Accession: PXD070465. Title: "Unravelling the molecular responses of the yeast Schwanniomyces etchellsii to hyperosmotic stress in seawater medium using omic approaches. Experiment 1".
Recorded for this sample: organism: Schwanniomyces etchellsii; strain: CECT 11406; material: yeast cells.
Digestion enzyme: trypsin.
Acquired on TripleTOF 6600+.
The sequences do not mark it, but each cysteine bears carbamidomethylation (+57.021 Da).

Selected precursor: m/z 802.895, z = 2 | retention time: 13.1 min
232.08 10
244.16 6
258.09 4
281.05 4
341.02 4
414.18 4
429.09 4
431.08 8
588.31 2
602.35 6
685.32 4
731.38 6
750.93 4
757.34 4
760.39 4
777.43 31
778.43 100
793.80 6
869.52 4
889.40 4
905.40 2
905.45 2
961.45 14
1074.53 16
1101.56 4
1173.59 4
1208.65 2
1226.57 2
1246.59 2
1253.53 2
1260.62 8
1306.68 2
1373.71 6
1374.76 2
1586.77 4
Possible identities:
- ACISVIDDETEKPK: 99%
Chemical formula: C67H113N17O26S | Theoretical neutral mass: 1603.7763 Da | Matched intensity: 27% | Bond coverage: 8 of 13 | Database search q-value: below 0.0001 | Measured neutral mass: 1603.775 Da | Order taken from the database: A1-C2, T10-K12, P13-K14
Explained peaks:
232.08 10 b2
244.16 6 y2
258.09 4 unassigned
281.05 4 unassigned
341.02 4 unassigned
414.18 4 b4-H2O
429.09 4 unassigned
431.08 8 unassigned
588.31 2 unassigned
602.35 6 y5
685.32 4 unassigned
731.38 6 y6
750.93 4 unassigned
757.34 4 unassigned
760.39 4 unassigned
777.43 31 unassigned
778.43 100 unassigned
793.80 6 unassigned
869.52 4 unassigned
889.40 4 unassigned
905.40 2 unassigned
905.45 2 unassigned
961.45 14 y8
1074.53 16 y9
1101.56 4 unassigned
1173.59 4 y10
1208.65 2 unassigned
1226.57 2 unassigned
1246.59 2 unassigned
1253.53 2 unassigned
1260.62 8 y11
1306.68 2 unassigned
1373.71 6 y12
1374.76 2 unassigned
1586.77 4 unassigned